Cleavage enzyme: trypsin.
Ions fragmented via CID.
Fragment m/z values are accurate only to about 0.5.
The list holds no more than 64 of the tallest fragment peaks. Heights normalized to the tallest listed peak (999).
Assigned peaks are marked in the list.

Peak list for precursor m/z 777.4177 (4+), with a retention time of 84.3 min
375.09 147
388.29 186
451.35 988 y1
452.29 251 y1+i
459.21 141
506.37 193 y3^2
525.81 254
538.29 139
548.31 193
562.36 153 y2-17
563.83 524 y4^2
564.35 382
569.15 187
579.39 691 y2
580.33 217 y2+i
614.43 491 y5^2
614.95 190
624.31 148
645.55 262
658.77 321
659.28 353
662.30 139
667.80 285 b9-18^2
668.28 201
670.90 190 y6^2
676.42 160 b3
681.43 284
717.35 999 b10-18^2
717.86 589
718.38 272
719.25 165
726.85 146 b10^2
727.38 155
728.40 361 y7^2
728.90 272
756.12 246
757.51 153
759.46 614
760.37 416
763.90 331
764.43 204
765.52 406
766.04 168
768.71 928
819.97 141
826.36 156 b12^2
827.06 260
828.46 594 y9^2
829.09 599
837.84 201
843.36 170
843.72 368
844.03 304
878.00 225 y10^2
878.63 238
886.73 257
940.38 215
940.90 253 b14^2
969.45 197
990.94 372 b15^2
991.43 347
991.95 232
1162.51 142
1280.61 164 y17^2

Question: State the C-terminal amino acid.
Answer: Lysine (K)

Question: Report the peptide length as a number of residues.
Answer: Its length is 19 residues.

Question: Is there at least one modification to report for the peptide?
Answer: Yes, the peptide has a TMTpro tag on the N-terminus, a TMTpro tag on K17 and a TMTpro tag on K19.

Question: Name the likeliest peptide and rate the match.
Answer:
- (tmtpro)-EIEEESETTVEADLTDK(tmtpro)QK(tmtpro) 0.99

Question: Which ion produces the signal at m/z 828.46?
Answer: The m/z 828.46 peak is y9^2, meaning the last 9 residues (EADLTDKQK), charge 2+.

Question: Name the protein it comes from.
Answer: Metastasis-associated protein MTA3 (MTA3, Q9BTC8), residues 65 to 83.

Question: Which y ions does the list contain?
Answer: y1, y2, y3, y4, y5, y6, y7, y9, y10 and y17.

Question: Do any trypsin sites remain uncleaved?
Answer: 1 left uncut: after K17.